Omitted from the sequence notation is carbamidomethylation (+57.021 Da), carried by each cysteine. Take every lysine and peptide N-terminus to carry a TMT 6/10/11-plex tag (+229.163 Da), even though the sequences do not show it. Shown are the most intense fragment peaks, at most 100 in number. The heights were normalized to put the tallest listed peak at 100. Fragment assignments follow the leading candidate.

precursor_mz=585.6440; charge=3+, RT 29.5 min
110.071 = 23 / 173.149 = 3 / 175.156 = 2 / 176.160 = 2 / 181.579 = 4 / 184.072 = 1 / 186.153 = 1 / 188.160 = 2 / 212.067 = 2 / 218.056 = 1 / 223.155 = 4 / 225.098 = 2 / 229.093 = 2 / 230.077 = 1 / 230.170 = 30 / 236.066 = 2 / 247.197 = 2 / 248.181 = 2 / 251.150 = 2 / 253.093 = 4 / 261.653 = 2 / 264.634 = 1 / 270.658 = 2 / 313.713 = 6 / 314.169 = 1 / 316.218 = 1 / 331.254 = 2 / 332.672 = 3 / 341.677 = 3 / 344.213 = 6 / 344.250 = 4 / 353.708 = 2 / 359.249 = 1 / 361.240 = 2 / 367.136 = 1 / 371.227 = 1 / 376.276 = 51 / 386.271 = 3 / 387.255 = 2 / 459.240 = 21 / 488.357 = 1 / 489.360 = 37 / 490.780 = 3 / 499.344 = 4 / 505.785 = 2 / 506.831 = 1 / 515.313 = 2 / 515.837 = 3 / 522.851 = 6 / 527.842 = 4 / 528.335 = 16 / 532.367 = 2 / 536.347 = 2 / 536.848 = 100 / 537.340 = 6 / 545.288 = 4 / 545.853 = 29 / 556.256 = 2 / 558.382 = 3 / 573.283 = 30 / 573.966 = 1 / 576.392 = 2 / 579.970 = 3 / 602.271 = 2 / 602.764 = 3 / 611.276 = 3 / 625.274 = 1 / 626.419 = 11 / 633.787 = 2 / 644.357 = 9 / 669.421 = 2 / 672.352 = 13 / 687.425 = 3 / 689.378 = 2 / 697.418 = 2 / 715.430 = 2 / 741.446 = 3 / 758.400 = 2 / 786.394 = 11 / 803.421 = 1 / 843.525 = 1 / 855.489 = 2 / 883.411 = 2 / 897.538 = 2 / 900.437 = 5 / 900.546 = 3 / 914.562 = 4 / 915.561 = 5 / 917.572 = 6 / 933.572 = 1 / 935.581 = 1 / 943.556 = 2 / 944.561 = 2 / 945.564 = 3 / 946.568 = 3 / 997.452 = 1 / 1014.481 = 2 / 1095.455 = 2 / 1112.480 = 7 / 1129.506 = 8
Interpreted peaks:
376.276  y(1)
489.360  y(2)
626.419  y(3)
313.713  y(3)²⁺
741.446  y(4)
371.227  y(4)²⁺
855.489  y(5)
344.213  b(1)
459.240  b(2)
573.283  b(3)
672.352  b(4)
786.394  b(5)
900.437  b(6)
1014.481  b(7)
1129.506  b(8)
633.787  b(9)²⁺
359.249  y(1)-NH3
556.256  b(3)-NH3
883.411  b(6)-NH3
997.452  b(7)-NH3
1112.480  b(8)-NH3
625.274  b(9)-NH3²⁺
316.218  a(1)
545.288  a(3)
644.357  a(4)
758.400  a(5)
579.970  parent-NH3³⁺
223.155  int. HI-CO
225.098  int. DH-CO
229.093  int. NN
230.077  int. DN
251.150  int. HI
253.093  int. DH
367.136  int. NDH
110.071  imm H
230.170  cleaved tag
Sequence: NDNVNNNDHIK (confident, 99%)
Modifications: only the fixed ones | Elemental formula: C67[13C]8H121N21[15N]2O25 | Calculated mass: 1753.9113 Da | Protein: THO complex subunit 2, putative (PF3D7_1249800, Q8I4T6) | Precursor neutral mass: 1753.910 Da | Residues whose order the peaks leave open: none

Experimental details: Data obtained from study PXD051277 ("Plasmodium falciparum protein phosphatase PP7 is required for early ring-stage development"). The sample was sourced from Plasmodium falciparum 3D7. Recorded for this sample: strain: 3D7 DiCre PP7-HA:loxP; material: schizonts (saponin-lysed parasite pellet); medium: RPMI 1640 with Albumax II in human erythrocytes; extract: SMOAC phosphopeptide enrichment, basic reversed-phase fractionation; tmt channels: vehicle (DMSO) vs rapamycin-induced PP7 disruption, 5 each; fraction: fraction 4. Proteins were subjected to digestion with trypsin. The fragmentation method was HCD, and the measurements were made on Orbitrap Eclipse.